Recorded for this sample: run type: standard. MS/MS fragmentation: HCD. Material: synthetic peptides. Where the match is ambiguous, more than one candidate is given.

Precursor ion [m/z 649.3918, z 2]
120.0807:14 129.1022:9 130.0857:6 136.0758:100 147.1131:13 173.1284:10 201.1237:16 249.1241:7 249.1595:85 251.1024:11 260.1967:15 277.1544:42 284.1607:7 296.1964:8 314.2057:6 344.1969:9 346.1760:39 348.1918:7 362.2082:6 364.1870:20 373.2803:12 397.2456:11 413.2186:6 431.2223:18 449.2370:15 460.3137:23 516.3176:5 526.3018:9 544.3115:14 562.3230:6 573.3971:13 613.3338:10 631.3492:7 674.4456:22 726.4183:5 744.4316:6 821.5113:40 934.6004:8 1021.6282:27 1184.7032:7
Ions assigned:
147.1131	y1 +K
260.1967	y2 +L
373.2803	y3 +L
460.3137	y4 +S
573.3971	y5 +L
674.4456	y6 +T
821.5113	y7 +F
934.6004	y8 +L
1021.6282	y9 +S
1184.7032	y10 +Y
277.1544	b2 +IY
364.1870	b3 +S
129.1022	y1-H2O
130.0857	y1-NH3
346.1760	b3-H2O
249.1595	a2
173.1284	int. SL-CO
201.1237	int. SL
249.1241	int. FT
251.1024	int. YS
296.1964	int. LSL-H2O
314.2057	int. LSL
344.1969	int. LFT-H2O
348.1918	int. SLF
362.2082	int. LFT
449.2370	int. SLFT
120.0807	imm F
136.0758	imm Y
Rank 1: IYSLFTLSLLK
Confidence: high, 99%
Modified residues: none
Monoisotopic mass: 1296.7693 Da
Backbone bonds with an ion: 10 of 10
Order not fixed by the main ion series: none